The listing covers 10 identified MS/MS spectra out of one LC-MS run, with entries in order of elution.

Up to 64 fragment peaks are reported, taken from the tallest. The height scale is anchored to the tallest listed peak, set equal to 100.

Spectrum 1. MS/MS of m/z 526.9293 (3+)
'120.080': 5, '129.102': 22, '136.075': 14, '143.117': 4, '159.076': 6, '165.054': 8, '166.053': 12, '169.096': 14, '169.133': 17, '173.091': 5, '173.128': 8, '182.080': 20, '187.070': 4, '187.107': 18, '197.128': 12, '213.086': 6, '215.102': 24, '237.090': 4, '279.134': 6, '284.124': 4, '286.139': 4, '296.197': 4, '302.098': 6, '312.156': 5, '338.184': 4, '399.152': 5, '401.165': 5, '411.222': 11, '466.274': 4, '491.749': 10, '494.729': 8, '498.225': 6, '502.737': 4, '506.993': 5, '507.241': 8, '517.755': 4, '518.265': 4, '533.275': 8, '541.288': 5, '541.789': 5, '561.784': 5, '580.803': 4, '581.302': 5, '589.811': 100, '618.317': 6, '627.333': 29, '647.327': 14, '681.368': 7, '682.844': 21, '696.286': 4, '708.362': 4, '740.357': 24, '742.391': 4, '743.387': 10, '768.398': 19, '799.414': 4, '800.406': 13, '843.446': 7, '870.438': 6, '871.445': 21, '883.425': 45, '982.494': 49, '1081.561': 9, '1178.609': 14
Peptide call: VDADPVVDSSQKRY, secure, 99%
Backbone bonds with an ion: 12 of 13
Peak labels:
mz,ion
182.080,y1
338.184,y2
466.274,y3
681.368,y5
768.398,y6
883.425,y7
982.494,y8
491.749,y8^2
1081.561,y9
541.288,y9^2
1178.609,y10
589.811,y10^2
647.327,y11^2
682.844,y12^2
740.357,y13^2
215.102,b2
286.139,b3
401.165,b4
498.225,b5
580.803,y10-18^2
581.302,y10-17^2
187.107,a2
159.076,int(DA-28)
169.133,int(PV-28)
187.070,int(DA)
197.128,int(PV)
213.086,int(DP)
284.124,int(ADP)
296.197,int(PVV)
302.098,int(DAD)
312.156,int(DPV)
399.152,int(DADP)
411.222,int(DPVV)
136.075,imm Y
541.789,y9^2 M+1

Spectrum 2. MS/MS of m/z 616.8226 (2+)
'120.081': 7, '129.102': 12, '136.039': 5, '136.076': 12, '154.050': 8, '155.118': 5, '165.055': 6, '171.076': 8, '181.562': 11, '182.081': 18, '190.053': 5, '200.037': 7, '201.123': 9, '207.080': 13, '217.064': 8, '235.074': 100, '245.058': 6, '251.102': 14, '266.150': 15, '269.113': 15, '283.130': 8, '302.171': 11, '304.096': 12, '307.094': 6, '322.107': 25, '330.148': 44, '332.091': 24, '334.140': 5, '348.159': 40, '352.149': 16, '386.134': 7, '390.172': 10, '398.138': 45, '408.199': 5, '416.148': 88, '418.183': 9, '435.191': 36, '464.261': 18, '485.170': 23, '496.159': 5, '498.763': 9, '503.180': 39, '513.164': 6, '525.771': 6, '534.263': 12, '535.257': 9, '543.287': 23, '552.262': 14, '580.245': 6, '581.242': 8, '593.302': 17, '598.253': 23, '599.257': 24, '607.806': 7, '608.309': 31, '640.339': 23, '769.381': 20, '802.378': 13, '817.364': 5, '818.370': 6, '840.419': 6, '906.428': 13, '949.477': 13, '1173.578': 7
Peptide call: RAVPTDEARAF, probable, 90%
Backbone bonds with an ion: 5 of 10
Peak labels:
mz,ion
464.261,y4
593.302,y5
906.428,y8
640.339,b6
769.381,b7
840.419,b8
498.763,b9^2
525.771,b10-17^2
608.309,precursor-17^2
120.081,imm F

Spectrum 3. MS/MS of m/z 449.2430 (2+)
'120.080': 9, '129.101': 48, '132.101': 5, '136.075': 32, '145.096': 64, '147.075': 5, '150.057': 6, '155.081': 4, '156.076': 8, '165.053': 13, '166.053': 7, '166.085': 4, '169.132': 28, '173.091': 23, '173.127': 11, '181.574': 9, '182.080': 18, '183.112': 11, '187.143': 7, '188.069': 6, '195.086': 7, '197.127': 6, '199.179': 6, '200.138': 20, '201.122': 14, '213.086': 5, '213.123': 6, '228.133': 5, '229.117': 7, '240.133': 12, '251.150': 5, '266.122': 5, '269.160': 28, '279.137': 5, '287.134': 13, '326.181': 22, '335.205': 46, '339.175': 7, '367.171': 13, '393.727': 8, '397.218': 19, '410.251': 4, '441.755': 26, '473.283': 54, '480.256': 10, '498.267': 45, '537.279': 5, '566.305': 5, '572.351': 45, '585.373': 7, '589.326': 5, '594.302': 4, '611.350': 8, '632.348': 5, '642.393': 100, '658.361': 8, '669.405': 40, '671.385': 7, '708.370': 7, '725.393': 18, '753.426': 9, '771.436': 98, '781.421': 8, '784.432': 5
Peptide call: TANITAGHL, secure, 99%
Backbone bonds with an ion: 7 of 8
Peak labels:
mz,ion
132.101,y1
269.160,y2
326.181,y3
397.218,y4
498.267,y5
611.350,y6
725.393,y7
173.091,b2
287.134,b3
251.150,y2-18
480.256,y5-18
708.370,y7-17
155.081,b2-18
145.096,a2
266.122,int(AGH)
367.171,int(TAGH)

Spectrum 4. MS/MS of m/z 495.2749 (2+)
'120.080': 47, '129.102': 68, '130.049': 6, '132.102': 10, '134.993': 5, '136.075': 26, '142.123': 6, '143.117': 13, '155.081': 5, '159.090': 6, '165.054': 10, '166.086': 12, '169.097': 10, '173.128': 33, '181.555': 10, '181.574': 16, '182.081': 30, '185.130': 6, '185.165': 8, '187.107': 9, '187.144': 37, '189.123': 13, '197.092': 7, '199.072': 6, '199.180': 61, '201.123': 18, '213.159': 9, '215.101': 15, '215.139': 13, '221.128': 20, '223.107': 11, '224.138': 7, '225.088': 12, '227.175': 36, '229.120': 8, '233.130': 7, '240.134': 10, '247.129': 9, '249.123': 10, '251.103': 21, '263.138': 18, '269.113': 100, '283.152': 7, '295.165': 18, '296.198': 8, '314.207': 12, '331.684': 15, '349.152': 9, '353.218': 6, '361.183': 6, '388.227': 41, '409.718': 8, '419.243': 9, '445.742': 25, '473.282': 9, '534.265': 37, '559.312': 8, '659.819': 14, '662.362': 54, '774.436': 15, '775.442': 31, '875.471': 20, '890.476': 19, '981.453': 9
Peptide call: VDLKDRPF, secure, 99%
Backbone bonds with an ion: 7 of 7
Peak labels:
mz,ion
166.086,y1
263.138,y2
419.243,y3
534.265,y4
662.362,y5
331.684,y5^2
775.442,y6
388.227,y6^2
890.476,y7
445.742,y7^2
215.101,b2
197.092,b2-18
187.107,a2
120.080,imm F

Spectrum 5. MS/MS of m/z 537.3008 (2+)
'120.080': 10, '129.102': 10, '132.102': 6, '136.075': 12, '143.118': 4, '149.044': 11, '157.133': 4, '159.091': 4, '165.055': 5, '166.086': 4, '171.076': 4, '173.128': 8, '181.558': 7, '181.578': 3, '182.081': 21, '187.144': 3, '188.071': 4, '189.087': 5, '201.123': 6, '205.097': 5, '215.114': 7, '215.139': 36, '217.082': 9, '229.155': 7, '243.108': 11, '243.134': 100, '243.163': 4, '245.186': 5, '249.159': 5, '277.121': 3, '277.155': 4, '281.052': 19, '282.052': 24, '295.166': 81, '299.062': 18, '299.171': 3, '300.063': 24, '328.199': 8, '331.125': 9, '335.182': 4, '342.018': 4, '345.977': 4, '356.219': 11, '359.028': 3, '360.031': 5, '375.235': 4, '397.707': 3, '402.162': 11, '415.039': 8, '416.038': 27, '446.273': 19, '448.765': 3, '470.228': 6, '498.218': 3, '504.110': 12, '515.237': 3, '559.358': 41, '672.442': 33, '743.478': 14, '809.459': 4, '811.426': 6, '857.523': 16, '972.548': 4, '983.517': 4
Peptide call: TDNALIARSL, secure, 99%
Backbone bonds with an ion: 8 of 9
Peak labels:
mz,ion
132.102,y1
375.235,y3
446.273,y4
559.358,y5
672.442,y6
743.478,y7
857.523,y8
972.548,y9
217.082,b2
331.125,b3
402.162,b4
201.123,y2-18
498.218,b5-17
189.087,a2
299.171,int(NAL)

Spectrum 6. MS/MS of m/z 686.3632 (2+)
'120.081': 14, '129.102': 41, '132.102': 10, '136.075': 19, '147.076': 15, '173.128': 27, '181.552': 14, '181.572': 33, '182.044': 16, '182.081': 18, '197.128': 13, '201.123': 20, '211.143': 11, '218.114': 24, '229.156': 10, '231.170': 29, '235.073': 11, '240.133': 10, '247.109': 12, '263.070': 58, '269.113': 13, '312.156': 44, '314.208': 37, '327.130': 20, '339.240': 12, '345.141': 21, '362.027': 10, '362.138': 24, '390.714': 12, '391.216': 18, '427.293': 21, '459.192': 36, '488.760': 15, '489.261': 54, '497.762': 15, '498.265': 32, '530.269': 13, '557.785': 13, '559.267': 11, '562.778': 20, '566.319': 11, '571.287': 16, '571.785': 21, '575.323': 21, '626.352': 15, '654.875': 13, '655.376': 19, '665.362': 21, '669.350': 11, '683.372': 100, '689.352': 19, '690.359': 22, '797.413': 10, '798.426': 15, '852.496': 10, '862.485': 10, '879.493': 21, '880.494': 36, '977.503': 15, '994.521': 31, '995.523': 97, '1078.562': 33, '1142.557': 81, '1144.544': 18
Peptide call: GGTEKPLPVDM(+15.99)VL, secure, 99%
Backbone bonds with an ion: 7 of 12
Peak labels:
mz,ion
132.102,y1
231.170,y2
689.352,y6
345.141,b4
683.372,b7
390.714,b8^2
879.493,b9
994.521,b10
497.762,b10^2
571.287,b11^2
314.208,y3-64
327.130,b4-18
665.362,b7-18
977.503,b10-17
488.760,b10-18^2
655.376,a7
312.156,int(PVD)
339.240,int(KPL)
362.138,int(VDM(+15.99))
459.192,int(PVDM(+15.99))
571.785,b11^2 M+1

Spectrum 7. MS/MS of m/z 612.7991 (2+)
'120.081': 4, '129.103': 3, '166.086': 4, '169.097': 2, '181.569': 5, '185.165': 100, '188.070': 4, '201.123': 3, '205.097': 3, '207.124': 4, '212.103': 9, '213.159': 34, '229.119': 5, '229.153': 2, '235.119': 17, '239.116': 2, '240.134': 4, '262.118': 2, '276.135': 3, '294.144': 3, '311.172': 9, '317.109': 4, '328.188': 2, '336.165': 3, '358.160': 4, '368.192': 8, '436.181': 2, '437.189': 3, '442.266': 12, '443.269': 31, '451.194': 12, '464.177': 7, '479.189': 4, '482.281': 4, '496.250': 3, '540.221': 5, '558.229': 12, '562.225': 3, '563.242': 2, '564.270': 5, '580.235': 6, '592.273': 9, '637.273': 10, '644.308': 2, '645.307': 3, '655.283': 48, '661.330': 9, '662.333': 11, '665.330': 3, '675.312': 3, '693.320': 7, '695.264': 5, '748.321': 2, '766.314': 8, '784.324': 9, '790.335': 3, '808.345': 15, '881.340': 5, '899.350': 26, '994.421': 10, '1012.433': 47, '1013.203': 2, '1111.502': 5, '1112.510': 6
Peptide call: LVIDEPHTDW, secure, 99%
Backbone bonds with an ion: 7 of 9
Peak labels:
mz,ion
205.097,y1
558.229,y4
655.283,y5
784.324,y6
899.350,y7
1012.433,y8
1111.502,y9
213.159,b2
540.221,y4-18
637.273,y5-18
766.314,y6-18
881.340,y7-18
994.421,y8-18
185.165,a2
201.123,int(ID-28)
207.124,int(PH-28)
229.119,int(ID)
235.119,int(PH)
239.116,int(HT)
328.188,int(VID)
336.165,int(PHT)
358.160,int(IDE)
451.194,int(PHTD)
479.189,int(DEPH)
1112.510,y9 M+1

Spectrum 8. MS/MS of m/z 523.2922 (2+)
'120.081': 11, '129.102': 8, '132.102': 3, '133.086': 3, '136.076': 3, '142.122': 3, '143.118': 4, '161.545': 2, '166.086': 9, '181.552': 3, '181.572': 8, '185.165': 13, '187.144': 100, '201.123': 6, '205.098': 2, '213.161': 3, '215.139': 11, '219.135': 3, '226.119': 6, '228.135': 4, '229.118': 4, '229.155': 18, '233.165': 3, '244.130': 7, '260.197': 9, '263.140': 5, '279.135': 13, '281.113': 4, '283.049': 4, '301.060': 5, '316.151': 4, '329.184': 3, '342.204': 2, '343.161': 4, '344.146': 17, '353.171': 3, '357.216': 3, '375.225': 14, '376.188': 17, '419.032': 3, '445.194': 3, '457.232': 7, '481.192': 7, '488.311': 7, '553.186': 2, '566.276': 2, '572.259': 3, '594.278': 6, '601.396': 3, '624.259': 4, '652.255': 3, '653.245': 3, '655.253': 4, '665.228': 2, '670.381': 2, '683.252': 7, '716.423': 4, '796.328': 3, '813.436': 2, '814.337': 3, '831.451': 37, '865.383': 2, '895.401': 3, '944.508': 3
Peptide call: TIDDLIDKL, secure, 99%
Backbone bonds with an ion: 7 of 8
Peak labels:
mz,ion
132.102,y1
260.197,y2
375.225,y3
488.311,y4
601.396,y5
716.423,y6
831.451,y7
215.139,b2
445.194,b4
357.216,y3-18
813.436,y7-18
187.144,a2
201.123,int(ID-28)
229.118,int(ID)
244.130,int(DK)
342.204,int(DLI)
344.146,int(IDD)
457.232,int(IDDL)

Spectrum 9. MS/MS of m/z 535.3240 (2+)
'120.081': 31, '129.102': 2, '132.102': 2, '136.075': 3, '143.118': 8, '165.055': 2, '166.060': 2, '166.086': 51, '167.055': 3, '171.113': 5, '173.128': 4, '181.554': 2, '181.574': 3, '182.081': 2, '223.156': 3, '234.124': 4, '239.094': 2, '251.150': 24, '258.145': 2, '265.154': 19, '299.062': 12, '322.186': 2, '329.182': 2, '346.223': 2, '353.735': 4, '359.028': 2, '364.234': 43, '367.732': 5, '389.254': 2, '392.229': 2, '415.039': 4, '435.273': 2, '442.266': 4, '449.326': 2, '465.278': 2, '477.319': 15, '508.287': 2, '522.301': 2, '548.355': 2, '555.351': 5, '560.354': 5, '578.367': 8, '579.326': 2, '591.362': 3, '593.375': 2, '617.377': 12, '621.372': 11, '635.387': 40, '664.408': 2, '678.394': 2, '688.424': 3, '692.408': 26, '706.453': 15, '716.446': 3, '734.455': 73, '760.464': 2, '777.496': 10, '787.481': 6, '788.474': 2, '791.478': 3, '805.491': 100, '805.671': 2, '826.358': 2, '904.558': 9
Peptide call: IHIITGVAVF, secure, 99%
Backbone bonds with an ion: 8 of 9
Peak labels:
mz,ion
166.086,y1
265.154,y2
251.150,b2
364.234,b3
477.319,b4
578.367,b5
635.387,b6
734.455,b7
367.732,b7^2
805.491,b8
904.558,b9
346.223,b3-18
560.354,b5-18
617.377,b6-18
716.446,b7-18
787.481,b8-18
223.156,a2
449.326,a4
777.496,a8
143.118,int(VA-28)
171.113,int(VA)
258.145,int(TGV)
329.182,int(TGVA)
465.278,int(HIIT)
120.081,imm F

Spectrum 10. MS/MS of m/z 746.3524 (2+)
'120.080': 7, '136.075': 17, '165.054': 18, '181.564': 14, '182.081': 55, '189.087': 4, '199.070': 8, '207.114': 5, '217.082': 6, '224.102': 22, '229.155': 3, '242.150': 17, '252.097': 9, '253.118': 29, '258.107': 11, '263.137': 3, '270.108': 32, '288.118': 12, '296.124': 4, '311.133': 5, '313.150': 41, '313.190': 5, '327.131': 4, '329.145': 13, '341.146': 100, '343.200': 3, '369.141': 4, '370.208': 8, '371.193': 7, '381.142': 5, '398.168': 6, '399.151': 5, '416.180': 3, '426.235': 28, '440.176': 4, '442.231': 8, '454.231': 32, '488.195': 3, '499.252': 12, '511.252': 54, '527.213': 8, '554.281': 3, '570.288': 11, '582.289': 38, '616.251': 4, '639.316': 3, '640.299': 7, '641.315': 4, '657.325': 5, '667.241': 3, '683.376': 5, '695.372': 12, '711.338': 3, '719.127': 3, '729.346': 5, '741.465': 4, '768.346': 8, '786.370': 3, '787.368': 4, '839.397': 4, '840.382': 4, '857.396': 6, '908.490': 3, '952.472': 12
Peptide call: (-17.03)-QSAAIGALQEASEAY, secure, 99%
Backbone bonds with an ion: 10 of 14
Peak labels:
mz,ion
182.081,y1
253.118,y2
199.070,b2
270.108,b3
341.146,b4
454.231,b5
511.252,b6
582.289,b7
695.372,b8
952.472,b10
252.097,b3-18
313.150,a4
426.235,a5
189.087,int(SE-28)
217.082,int(SE)
242.150,int(LQ)
258.107,int(QE)
288.118,int(EAS)
311.133,int(QEA-18)
329.145,int(QEA)
343.200,int(SAAI)
370.208,int(GALQ)
371.193,int(LQE)
416.180,int(QEAS)
442.231,int(ALQE)
136.075,imm Y

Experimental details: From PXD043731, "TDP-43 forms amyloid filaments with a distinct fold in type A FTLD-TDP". Origin (species): Homo sapiens. Enzyme used for proteolysis: chymotrypsin. Mass spectrometer Orbitrap Eclipse, fragmentation HCD.